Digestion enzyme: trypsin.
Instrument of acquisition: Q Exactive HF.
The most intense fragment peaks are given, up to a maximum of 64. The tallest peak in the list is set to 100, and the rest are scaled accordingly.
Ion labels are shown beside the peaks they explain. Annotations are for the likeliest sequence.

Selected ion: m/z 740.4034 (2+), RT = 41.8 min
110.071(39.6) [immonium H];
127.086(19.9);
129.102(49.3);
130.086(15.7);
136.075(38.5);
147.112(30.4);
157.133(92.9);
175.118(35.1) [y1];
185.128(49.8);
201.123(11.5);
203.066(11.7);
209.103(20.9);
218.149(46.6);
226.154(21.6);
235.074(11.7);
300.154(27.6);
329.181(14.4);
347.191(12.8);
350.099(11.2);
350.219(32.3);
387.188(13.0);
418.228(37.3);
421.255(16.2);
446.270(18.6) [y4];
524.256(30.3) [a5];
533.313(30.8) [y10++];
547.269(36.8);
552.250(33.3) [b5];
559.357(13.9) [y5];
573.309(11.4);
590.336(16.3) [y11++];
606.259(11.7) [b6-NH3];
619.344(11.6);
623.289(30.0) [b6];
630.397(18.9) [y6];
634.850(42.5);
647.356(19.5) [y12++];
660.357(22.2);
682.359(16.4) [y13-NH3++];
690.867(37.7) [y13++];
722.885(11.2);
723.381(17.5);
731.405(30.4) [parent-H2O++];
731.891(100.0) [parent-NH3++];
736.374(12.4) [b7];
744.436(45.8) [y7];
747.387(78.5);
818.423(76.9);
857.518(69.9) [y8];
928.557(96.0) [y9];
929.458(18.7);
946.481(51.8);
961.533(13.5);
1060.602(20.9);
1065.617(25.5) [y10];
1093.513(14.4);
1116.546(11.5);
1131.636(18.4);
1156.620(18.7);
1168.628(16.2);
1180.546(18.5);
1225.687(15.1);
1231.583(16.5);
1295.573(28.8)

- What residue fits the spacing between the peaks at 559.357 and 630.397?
  gap=71.040; residue=alanine (A); residue mass=71.037

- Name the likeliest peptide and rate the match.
  VSNNHALNALSLAR
How sure: almost certain
Other contenders: none close
Apparently also in the isolation window: ALDSM[Oxidation]QASLEAEAK, 2+, precursor 740.35. Ions: 147.112 is y1, 185.128 is b2, 218.149 is y2, 300.154 is b3, 347.191 is y3, 387.188 is b4, 418.228 is y4, 547.269 is y5, 660.357 is y6, 747.387 is y7, 818.423 is y8, 946.481 is y9, 1093.513 is y10, 1180.546 is y11, 1295.573 is y12